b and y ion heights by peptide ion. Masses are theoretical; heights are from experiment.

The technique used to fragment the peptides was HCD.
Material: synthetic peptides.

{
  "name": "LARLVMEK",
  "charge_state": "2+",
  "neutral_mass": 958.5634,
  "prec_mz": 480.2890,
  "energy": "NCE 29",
  "ions": [[147.113, 76, "y1"], [185.128, 3, "b2"], [276.155, 24, "y2"], [277.195, 3, "b5^2+"], [341.230, 13, "b3"], [407.196, 16, "y3"], [423.747, 3, "y7^2+"], [454.314, 10, "b4"], [553.382, 54, "b5"], [684.423, 85, "b6"], [775.449, 6, "y6"], [813.465, 100, "b7"], [846.487, 6, "y7"]]
}

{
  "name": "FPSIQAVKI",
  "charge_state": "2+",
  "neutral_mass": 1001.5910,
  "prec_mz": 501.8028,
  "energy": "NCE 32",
  "ions": [[132.102, 48, "y1"], [245.128, 29, "b2"], [260.197, 73, "y2"], [332.160, 14, "b3"], [359.265, 13, "y3"], [428.269, 100, "y8^2+"], [445.245, 27, "b4"], [558.361, 19, "y5"], [573.303, 14, "b5"], [644.340, 15, "b6"], [671.445, 14, "y6"], [743.409, 16, "b7"], [758.477, 49, "y7"], [855.530, 38, "y8"]]
}

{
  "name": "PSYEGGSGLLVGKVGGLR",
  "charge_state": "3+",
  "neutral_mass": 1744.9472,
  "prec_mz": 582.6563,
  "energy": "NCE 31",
  "ions": [[175.119, 29, "y1"], [185.092, 67, "b2"], [288.203, 9, "y2"], [315.208, 9, "y6^2+"], [343.719, 18, "y7^2+"], [345.224, 9, "y3"], [348.155, 16, "b3"], [393.253, 26, "y8^2+"], [402.246, 35, "y4"], [449.795, 11, "y9^2+"], [477.198, 23, "b4"], [501.314, 52, "y5"], [534.848, 10, "y11^2+"], [578.364, 8, "y12^2+"], [606.875, 18, "y13^2+"], [629.409, 15, "y6"], [635.385, 96, "y14^2+"], [686.431, 100, "y7"], [699.907, 70, "y15^2+"], [735.294, 9, "b8"], [781.438, 82, "y16^2+"], [785.499, 56, "y8"], [824.954, 95, "y17^2+"], [848.378, 32, "b9"], [898.583, 23, "y9"], [961.463, 15, "b10"]]
}

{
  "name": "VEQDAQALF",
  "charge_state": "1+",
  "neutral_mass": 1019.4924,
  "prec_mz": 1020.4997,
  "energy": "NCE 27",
  "ions": [[166.086, 4, "y1"], [229.118, 14, "b2"], [279.170, 4, "y2"], [350.207, 3, "y3"], [357.177, 20, "b3"], [472.204, 24, "b4"], [478.266, 11, "y4"], [543.241, 48, "b5"], [549.303, 2, "y5"], [671.299, 42, "b6"], [742.337, 100, "b7"], [792.389, 5, "y7"], [855.421, 31, "b8"]]
}

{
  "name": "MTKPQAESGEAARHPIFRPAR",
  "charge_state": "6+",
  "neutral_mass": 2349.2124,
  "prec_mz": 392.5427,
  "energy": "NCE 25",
  "ions": [[175.119, 1, "y1"], [181.099, 1, "b3^2+"], [216.131, 1, "y5^3+"], [233.095, 1, "b2"], [286.177, 41, "y7^3+"], [323.693, 17, "y5^2+"], [343.209, 1, "y3"], [380.235, 19, "y6^2+"], [407.576, 5, "y10^3+"], [428.761, 16, "y7^2+"], [431.255, 28, "y11^3+"], [458.243, 4, "b4"], [474.269, 8, "y12^3+"], [493.276, 35, "y13^3+"], [497.291, 3, "y8^2+"], [522.287, 100, "y14^3+"], [565.301, 33, "y15^3+"], [588.980, 37, "y16^3+"], [631.666, 11, "y17^3+"], [664.017, 2, "y18^3+"], [679.330, 2, "b13^2+"]]
}

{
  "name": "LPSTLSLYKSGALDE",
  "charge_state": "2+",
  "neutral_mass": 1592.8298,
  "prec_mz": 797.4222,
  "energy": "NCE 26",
  "ions": [[148.060, 11, "y1"], [211.144, 30, "b2"], [263.087, 42, "y2"], [298.176, 16, "b3"], [376.171, 15, "y3"], [399.224, 44, "b4"], [447.209, 3, "y4"], [502.295, 2, "b9^2+"], [504.230, 4, "y5"], [512.308, 37, "b5"], [545.811, 1, "b10^2+"], [574.322, 1, "b11^2+"], [591.262, 15, "y6"], [598.314, 1, "y11^2+"], [599.340, 20, "b6"], [609.840, 7, "b12^2+"], [666.382, 13, "b13^2+"], [712.424, 17, "b7"], [719.357, 39, "y7"], [723.896, 67, "b14^2+"], [740.880, 100, "y14^2+"], [875.487, 12, "b8"], [882.420, 64, "y8"], [995.504, 31, "y9"], [1003.582, 7, "b9"], [1082.536, 92, "y10"], [1090.614, 5, "b10"], [1147.636, 3, "b11"], [1195.620, 23, "y11"], [1218.673, 17, "b12"], [1296.668, 15, "y12"], [1331.757, 11, "b13"], [1383.700, 31, "y13"], [1446.784, 2, "b14"], [1480.753, 5, "y14"]]
}

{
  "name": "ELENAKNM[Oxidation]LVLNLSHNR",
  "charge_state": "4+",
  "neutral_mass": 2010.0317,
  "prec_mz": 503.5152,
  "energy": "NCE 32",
  "ions": [[175.119, 13, "y1"], [213.614, 5, "y3^2+"], [243.134, 15, "b2"], [257.130, 15, "y4^2+"], [289.162, 15, "y2"], [313.672, 15, "y5^2+"], [370.694, 26, "y6^2+"], [426.221, 42, "y3"], [427.236, 79, "y7^2+"], [476.770, 44, "y8^2+"], [485.601, 10, "y12^3+"], [509.280, 26, "y13^3+"], [513.253, 100, "y4"], [533.312, 21, "y9^2+"], [547.295, 14, "y14^3+"], [590.309, 11, "y15^3+"], [606.830, 4, "y10^2+"], [626.337, 43, "y5"], [636.337, 8, "b11^2+"], [663.851, 11, "y11^2+"], [727.898, 5, "y12^2+"], [740.380, 88, "y6"], [763.417, 13, "y13^2+"], [799.394, 5, "b7"], [853.464, 66, "y7"], [952.532, 11, "y8"]]
}

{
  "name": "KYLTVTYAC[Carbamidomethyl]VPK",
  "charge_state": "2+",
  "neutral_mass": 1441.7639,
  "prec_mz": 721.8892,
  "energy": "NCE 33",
  "ions": [[147.113, 9, "y1"], [244.166, 100, "y2"], [292.166, 15, "b2"], [343.234, 7, "y3"], [405.250, 16, "b3"], [470.761, 2, "b8^2+"], [503.265, 8, "y4"], [506.297, 7, "b4"], [574.302, 9, "y5"], [600.310, 1, "b10^2+"], [605.366, 9, "b5"], [706.413, 6, "b6"], [737.365, 11, "y6"], [838.413, 27, "y7"], [869.477, 5, "b7"], [937.481, 17, "y8"], [940.514, 8, "b8"], [1038.529, 30, "y9"], [1100.544, 11, "b9"], [1151.613, 28, "y10"], [1199.613, 11, "b10"], [1296.666, 1, "b11"], [1314.676, 12, "y11"]]
}

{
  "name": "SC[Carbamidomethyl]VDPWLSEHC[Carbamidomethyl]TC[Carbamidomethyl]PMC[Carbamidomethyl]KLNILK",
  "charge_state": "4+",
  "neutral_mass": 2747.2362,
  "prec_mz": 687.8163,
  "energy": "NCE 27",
  "ions": [[147.113, 7, "y1"], [248.070, 44, "b2"], [260.197, 3, "y2"], [347.138, 7, "b3"], [462.165, 7, "b4"], [558.817, 3, "y9^2+"], [630.961, 2, "y15^3+"], [668.656, 4, "y16^3+"], [730.682, 5, "y17^3+"], [763.033, 100, "y18^3+"], [769.372, 3, "y12^2+"], [801.376, 46, "y19^3+"], [834.398, 37, "y20^3+"], [837.901, 6, "y13^2+"], [902.422, 2, "y14^2+"], [945.938, 28, "y15^2+"], [1002.480, 17, "y16^2+"], [1095.520, 5, "y17^2+"], [1116.627, 5, "y9"], [1144.046, 6, "y18^2+"]]
}

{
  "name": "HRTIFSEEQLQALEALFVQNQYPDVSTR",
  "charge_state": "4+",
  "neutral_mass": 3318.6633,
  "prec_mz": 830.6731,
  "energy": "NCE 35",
  "ions": [[175.119, 7, "y1"], [276.167, 4, "y2"], [294.167, 3, "b2"], [328.187, 1, "b5^2+"], [337.677, 18, "y6^2+"], [363.199, 15, "y3"], [371.703, 1, "b6^2+"], [395.215, 1, "b3"], [419.209, 4, "y7^2+"], [436.225, 3, "b7^2+"], [457.233, 2, "b11^3+"], [462.267, 37, "y4"], [480.913, 4, "b12^3+"], [500.746, 7, "b8^2+"], [508.299, 3, "b4"], [518.607, 2, "b13^3+"], [561.621, 2, "b14^3+"], [564.775, 25, "b9^2+"], [577.294, 10, "y5"], [585.300, 1, "b15^3+"], [604.289, 1, "y10^2+"], [621.317, 12, "b10^2+"], [655.367, 5, "b5"], [674.347, 100, "y6"], [685.347, 28, "b11^2+"], [720.865, 44, "b12^2+"], [742.399, 2, "b6"], [777.407, 17, "b13^2+"], [819.418, 2, "y14^2+"], [828.427, 2, "b21^3+"], [837.410, 34, "y7"], [841.928, 34, "b14^2+"], [871.442, 5, "b7"], [877.447, 49, "b15^2+"], [933.989, 20, "b16^2+"], [965.469, 11, "y8"], [1000.485, 5, "b8"], [1007.523, 12, "b17^2+"], [1057.057, 4, "b18^2+"], [1079.512, 16, "y9"], [1121.087, 2, "b19^2+"], [1128.543, 5, "b9"], [1178.108, 1, "b20^2+"], [1207.570, 9, "y10"], [1241.627, 5, "b10"], [1242.138, 2, "b21^2+"], [1306.639, 3, "y11"], [1369.686, 3, "b11"], [1440.723, 2, "b12"], [1453.707, 2, "y12"], [1553.807, 1, "b13"], [1682.850, 1, "b14"], [1866.971, 1, "b16"]]
}

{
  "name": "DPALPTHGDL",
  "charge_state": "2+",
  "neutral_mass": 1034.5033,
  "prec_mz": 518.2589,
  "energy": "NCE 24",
  "ions": [[132.102, 6, "y1"], [213.087, 15, "b2"], [247.129, 1, "y2"], [284.124, 68, "b3"], [304.150, 1, "y3"], [320.158, 3, "y6^2+"], [366.687, 1, "b7^2+"], [376.701, 1, "y7^2+"], [395.198, 1, "b8^2+"], [397.208, 37, "b4"], [412.219, 2, "y8^2+"], [441.209, 5, "y4"], [452.712, 13, "b9^2+"], [460.745, 17, "y9^2+"], [494.261, 1, "b5"], [542.257, 2, "y5"], [639.310, 100, "y6"], [732.367, 1, "b7"], [752.394, 21, "y7"], [789.389, 1, "b8"], [823.431, 14, "y8"], [904.416, 6, "b9"]]
}